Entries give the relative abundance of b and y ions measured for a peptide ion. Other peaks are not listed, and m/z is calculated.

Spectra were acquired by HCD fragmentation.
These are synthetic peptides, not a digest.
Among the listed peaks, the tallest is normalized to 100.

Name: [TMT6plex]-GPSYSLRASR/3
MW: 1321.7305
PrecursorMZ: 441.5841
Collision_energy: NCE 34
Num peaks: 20
175.119 41 y1
245.148 5 y4++
262.151 10 y2
287.192 29 b1
301.690 16 y5++
333.188 44 y3
345.206 8 y6++
384.244 1 b2
426.738 6 y7++
471.276 100 b3
489.289 2 y4
495.782 18 b7++
518.780 25 y9++
531.301 4 b8++
574.817 31 b9++
634.340 29 b4
689.405 2 y6
721.372 21 b5
834.456 3 b6
852.469 1 y7

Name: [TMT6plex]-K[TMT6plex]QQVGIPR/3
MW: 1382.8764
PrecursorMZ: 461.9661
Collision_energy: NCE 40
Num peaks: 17
175.119 100 y1
271.176 4 y5++
272.172 29 y2
294.218 9 b1++
358.247 16 b2++
385.256 5 y3
422.276 44 b3++
442.277 27 y4
471.810 21 b4++
500.321 76 b5++
541.346 16 y5
556.863 7 b6++
587.428 3 b1
669.404 10 y6
797.463 13 y7
942.614 3 b4
999.635 7 b5

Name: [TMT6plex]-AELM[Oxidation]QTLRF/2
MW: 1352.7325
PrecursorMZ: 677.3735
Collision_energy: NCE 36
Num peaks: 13
166.086 20 y1
301.207 56 b1
322.187 17 y2
430.250 88 b2
435.271 24 y3
536.319 15 y4
543.334 100 b3
594.834 17 b8++
664.378 29 y5
690.369 41 b4
818.428 15 b5
919.476 12 b6
1032.560 10 b7

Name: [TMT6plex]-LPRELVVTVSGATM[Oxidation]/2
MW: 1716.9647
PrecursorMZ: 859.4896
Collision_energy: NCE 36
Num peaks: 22
166.053 83 y1
267.101 100 y2
338.138 7 y3
343.254 32 b1
395.159 6 y4
482.192 13 y5
518.839 26 b7++
569.363 73 b8++
596.408 4 b3
618.898 47 b9++
662.414 63 b10++
690.924 91 b11++
725.451 6 b4
726.443 87 b12++
776.967 30 b13++
937.603 15 b6
1036.672 18 b7
1137.719 17 b8
1236.788 13 b9
1323.820 9 b10
1380.841 12 b11
1451.878 9 b12

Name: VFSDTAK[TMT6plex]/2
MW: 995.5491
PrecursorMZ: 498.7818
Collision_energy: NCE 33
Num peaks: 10
247.144 32 b2
334.176 5 b3
376.276 35 y1
447.313 43 y2
449.203 1 b4
449.248 1 y6++
548.361 41 y3
663.387 26 y4
750.419 100 y5
897.488 5 y6

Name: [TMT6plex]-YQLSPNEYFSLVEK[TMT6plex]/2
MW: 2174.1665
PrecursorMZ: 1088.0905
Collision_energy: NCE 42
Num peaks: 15
376.276 46 y1
393.234 79 b1
505.318 27 y2
521.292 100 b2
604.387 16 y3
634.376 32 b3
717.471 7 y4
721.408 32 b4
804.503 9 y5
932.504 4 b6
951.571 4 y6
1061.547 8 b7
1114.635 3 y7
1224.610 2 b8
1454.773 2 y10

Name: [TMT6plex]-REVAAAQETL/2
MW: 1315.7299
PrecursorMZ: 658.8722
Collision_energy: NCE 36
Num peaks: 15
132.102 17 y1
233.150 36 y2
378.732 16 b5++
386.271 5 b1
414.250 25 b6++
478.280 93 b7++
515.314 6 b2
542.801 100 b8++
593.325 32 b9++
614.382 5 b3
685.419 8 b4
756.457 18 b5
827.494 33 b6
955.552 23 b7
1084.595 16 b8

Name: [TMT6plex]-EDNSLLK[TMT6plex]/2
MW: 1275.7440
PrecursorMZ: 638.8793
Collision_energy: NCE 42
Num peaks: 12
359.213 41 b1
376.276 100 y1
474.240 88 b2
489.360 51 y2
588.283 29 b3
602.444 17 y3
675.315 55 b4
689.476 16 y4
788.399 49 b5
803.519 24 y5
901.483 24 b6
918.546 14 y6

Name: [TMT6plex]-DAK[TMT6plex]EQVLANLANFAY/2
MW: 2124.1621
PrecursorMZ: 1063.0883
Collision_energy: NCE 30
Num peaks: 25
182.081 2 y1
253.118 2 y2
345.197 16 b1
400.187 3 y3
416.234 1 b2
514.230 2 y4
621.877 24 b7++
657.395 26 b8++
714.417 75 b9++
770.959 69 b10++
773.492 3 b3
806.477 74 b11++
812.394 1 y7
855.475 11 y13++
863.499 100 b12++
902.535 5 b4
937.033 60 b13++
972.551 40 b14++
1030.593 6 b5
1129.662 11 b6
1242.746 9 b7
1313.783 8 b8
1427.826 6 b9
1540.910 4 b10
1611.947 4 b11

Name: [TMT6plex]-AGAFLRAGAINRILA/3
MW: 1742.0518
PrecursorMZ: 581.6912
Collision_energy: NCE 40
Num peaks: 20
120.081 39 imm(F)
203.139 12 y2
301.207 7 b1
358.229 8 b2
423.263 21 b6++
429.266 56 b3
472.324 7 y4
487.293 9 b8++
522.811 47 b9++
576.334 100 b4
579.353 46 b10++
586.367 14 y5
636.375 32 b11++
689.418 27 b5
693.422 17 y13++
699.451 22 y6
721.933 25 y14++
770.488 9 y7
827.510 47 y8
898.547 45 y9

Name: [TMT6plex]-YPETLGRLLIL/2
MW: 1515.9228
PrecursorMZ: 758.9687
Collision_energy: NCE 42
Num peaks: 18
132.102 2 y1
245.186 8 y2
393.234 100 b1
490.286 2 b2
523.795 27 b7++
580.337 6 b8++
619.329 21 b3
627.455 4 y5
636.879 8 b9++
684.477 8 y6
693.421 4 b10++
720.377 26 b4
797.561 6 y7
833.461 10 b5
890.482 6 b6
898.608 17 y8
1027.651 5 y9
1124.704 63 y10

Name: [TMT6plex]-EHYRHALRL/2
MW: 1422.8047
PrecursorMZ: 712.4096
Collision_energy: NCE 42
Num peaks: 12
288.203 30 y2
359.213 100 b1
408.222 42 b4++
496.272 66 b2
512.270 52 b6++
533.307 45 y8++
568.812 36 b7++
609.383 44 y5
646.862 48 b8++
659.335 42 b3
815.436 20 b4
1136.616 62 b7

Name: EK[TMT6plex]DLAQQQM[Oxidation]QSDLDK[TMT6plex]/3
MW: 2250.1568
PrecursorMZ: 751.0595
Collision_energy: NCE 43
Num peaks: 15
246.155 3 y2++
376.276 92 y1
393.732 3 b5++
487.308 19 b2
491.303 38 y2
521.790 2 b7++
602.335 100 b3
604.387 29 y3
715.419 36 b4
719.414 20 y4
786.456 38 b5
806.446 25 y5
914.514 16 b6
934.504 8 y6
1042.573 4 b7

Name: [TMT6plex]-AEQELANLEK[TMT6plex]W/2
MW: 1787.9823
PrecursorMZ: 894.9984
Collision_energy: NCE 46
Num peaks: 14
301.207 54 b1
430.250 80 b2
558.308 66 b3
562.355 22 y2
687.351 100 b4
691.398 7 y3
800.435 33 b5
804.482 5 y4
871.472 20 b6
918.525 3 y5
985.515 17 b7
989.562 2 y6
1098.599 2 b8
1227.642 2 b9